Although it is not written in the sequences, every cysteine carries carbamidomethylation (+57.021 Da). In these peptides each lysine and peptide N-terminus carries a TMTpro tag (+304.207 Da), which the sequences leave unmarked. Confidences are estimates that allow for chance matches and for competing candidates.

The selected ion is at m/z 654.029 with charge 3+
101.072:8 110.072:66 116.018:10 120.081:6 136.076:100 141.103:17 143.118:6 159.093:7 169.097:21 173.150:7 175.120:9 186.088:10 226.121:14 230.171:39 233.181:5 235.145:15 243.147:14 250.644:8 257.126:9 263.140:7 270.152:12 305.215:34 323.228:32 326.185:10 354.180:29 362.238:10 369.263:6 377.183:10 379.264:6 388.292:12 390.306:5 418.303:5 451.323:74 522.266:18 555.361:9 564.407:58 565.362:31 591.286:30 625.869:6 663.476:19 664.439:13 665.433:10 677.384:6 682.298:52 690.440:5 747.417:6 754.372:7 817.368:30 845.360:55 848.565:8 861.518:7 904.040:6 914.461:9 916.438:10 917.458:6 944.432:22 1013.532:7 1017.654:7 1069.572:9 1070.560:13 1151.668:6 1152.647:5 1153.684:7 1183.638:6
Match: GCCYVPAGQVLK - firm
Mods: only the fixed ones
Chemical formula: C74[13C]14H144N18[15N]4O23S2
Explained intensity: 50%
Bond coverage: 9 of 11
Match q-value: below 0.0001
From protein: Lysosomal alpha-glucosidase (Gaa, P70699)
Protein's organism: Mus musculus
Observed mass: 1959.065 Da
Stretches of unproven order: P6-A7, G8-Q9
Fragment ions: y1 451.32, y2 564.41, y3 663.48, y5 848.57, b1 362.24, b2 522.27, b3 682.30, b4 845.36, b5 944.43, a4 817.37, a5 916.44, int(PAG) 226.12, int(AGQ) 257.13, int(PAGQ) 354.18, Q immonium 101.07, Y immonium 136.08, cleaved tag 305.22

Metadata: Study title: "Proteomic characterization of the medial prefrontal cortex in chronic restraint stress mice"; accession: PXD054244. The sample is from Mus musculus. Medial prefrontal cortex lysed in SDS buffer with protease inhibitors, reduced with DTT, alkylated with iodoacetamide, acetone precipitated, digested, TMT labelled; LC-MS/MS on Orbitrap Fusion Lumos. Sample conditions: material: medial prefrontal cortex. Proteolysis was carried out with trypsin. Instrument used: Orbitrap Fusion Lumos.